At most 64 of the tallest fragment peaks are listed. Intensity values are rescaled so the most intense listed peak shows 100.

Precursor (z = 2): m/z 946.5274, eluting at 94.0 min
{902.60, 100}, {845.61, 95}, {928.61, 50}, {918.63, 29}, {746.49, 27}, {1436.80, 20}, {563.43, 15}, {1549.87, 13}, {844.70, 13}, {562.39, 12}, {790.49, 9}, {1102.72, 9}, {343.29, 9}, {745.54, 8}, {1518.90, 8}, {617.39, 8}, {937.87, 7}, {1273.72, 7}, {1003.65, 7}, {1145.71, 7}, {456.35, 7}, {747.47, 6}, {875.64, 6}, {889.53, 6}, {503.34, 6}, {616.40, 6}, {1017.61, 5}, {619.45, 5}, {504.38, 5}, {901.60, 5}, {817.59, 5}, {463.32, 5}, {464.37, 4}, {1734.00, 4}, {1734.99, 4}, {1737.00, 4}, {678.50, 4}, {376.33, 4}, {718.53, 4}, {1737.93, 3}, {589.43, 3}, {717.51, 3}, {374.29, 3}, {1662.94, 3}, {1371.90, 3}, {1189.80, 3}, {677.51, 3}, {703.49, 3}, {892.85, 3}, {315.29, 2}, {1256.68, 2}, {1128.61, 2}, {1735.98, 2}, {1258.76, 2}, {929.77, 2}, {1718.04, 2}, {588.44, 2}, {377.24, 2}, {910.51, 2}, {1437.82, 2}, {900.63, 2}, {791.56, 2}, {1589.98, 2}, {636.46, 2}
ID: [TMT6plex]-LIYQQQVSSLEAQR, very high
Elemental formula: C80[13C]4H139N22[15N]O26
Theoretical neutral mass: 1891.0366 Da
Share of listed intensity explained: 26%
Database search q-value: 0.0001
Source protein: Centrosomal protein of 63 kDa (CEP63, Q96MT8)
Species: Homo sapiens
Order not shown by the fragments: none
Fragment assignments: 315.29 a1, 343.29 b1, 374.29 y3, 456.35 b2, 503.34 y4, 616.40 y5, 619.45 b3, 703.49 y6, 790.49 y7, 791.56 y7 isotope, 875.64 b5, 889.53 y8, 1003.65 b6, 1017.61 y9, 1102.72 b7, 1128.61 y10-NH3, 1145.71 y10, 1189.80 b8, 1256.68 y11-NH3, 1258.76 b9-H2O, 1273.72 y11, 1371.90 b10-H2O, 1436.80 y12, 1437.82 y12 isotope, 1518.90 b11, 1549.87 y13, 1589.98 b12, 1718.04 b13

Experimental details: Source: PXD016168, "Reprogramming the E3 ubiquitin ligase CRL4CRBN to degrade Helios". The biological source of the sample is Homo sapiens. Sample conditions: run type: fraction series; strain: Jurkat; material: cells; health: T-cell acute lymphoblastic leukemia cell line; time: 4 hours; tmt channels: vehicle (DMSO) x3, ALV1 1 µM, ALV2 1 µM; fraction: 11. Peptides were produced with trypsin as the protease. Instrument used: Orbitrap Fusion Lumos. Fragmentation used: CID. Low-resolution MS/MS; allow 0.5 m/z on fragment masses.